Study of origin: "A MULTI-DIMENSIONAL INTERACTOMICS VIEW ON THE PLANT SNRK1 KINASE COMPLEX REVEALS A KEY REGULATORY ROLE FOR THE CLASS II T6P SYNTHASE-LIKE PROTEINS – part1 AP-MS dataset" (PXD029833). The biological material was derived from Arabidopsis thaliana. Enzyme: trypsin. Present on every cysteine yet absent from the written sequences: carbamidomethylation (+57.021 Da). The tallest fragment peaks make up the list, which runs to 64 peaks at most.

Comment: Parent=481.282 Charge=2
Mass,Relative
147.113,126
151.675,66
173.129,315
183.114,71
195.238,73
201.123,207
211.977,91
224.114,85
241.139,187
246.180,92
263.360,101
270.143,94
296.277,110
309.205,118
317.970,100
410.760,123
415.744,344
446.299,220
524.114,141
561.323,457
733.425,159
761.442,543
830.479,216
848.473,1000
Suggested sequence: ISSIN(+0.98)SIVK
How sure: 99%
Runners-up: nothing close
PTMs: deamidation on N5
Molecular formula: C42H76N10O15
Calculated mass: 960.5492 Da
Cleavages seen: 6 of 8
Residues the ladder does not order: S3-I4, S6-I7
Fragment annotation: [(848.473, "y8"), (761.442, "y7"), (561.323, "y5"), (173.129, "a2"), (446.299, "y4"), (201.123, "b2"), (147.113, "y1"), (270.143, "b3-H2O"), (246.180, "y2"), (183.114, "b2-H2O")]